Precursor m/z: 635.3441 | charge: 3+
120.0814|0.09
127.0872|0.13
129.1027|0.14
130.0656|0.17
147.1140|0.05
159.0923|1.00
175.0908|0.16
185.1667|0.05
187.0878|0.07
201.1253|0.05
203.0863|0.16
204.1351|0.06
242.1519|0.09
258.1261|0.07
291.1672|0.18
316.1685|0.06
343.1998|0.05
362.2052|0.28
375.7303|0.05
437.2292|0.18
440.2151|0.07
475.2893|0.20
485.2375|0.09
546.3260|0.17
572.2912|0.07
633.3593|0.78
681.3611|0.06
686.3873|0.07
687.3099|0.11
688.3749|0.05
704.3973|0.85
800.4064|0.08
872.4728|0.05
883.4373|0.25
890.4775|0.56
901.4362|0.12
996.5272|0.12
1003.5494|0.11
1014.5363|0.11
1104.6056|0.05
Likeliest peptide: AMLQQDLTLWASAIASGK, confident
PTMs: none
Molecular formula: C84H138N22O26S
Calculated mass: 1902.9873 Da
Explained intensity: 89%
Backbone bonds with an ion: 15 of 17
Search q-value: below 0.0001
Protein's organism: Nitratidesulfovibrio vulgaris
Ions assigned:
m/z 147.11: y1 +K
m/z 204.14: y2 +G
m/z 291.17: y3 +S
m/z 362.21: y4 +A
m/z 475.29: y5 +I
m/z 546.33: y6 +A
m/z 633.36: y7 +S
m/z 704.40: y8 +A
m/z 890.48: y9 +W
m/z 1003.55: y10 +L
m/z 1104.61: y11 +T
m/z 203.09: b2 +AM
m/z 316.17: b3 +L
m/z 572.29: b5 +QQ
m/z 687.31: b6 +D
m/z 800.41: b7 +L
m/z 901.44: b8 +T
m/z 1014.54: b9 +L
m/z 129.10: y1-H2O
m/z 686.39: y8-H2O
m/z 872.47: y9-H2O
m/z 437.23: y9-NH3++
m/z 883.44: b8-H2O
m/z 996.53: b9-H2O
m/z 175.09: a2
m/z 242.15: int LQ
m/z 258.13: int WA
m/z 343.20: int ASAI
m/z 485.24: int LQQD
m/z 159.09: Imm-W

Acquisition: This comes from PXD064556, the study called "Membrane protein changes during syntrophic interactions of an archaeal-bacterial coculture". The study covers Nitratidesulfovibrio vulgaris str. Hildenborough and Methanococcus maripaludis S2. Conditions of this sample: material: whole cells; medium: CCMA medium, anaerobic, 37 °C; time: stationary phase. Proteins were digested with trypsin. Instrument = Orbitrap Exploris 480; fragmentation = HCD.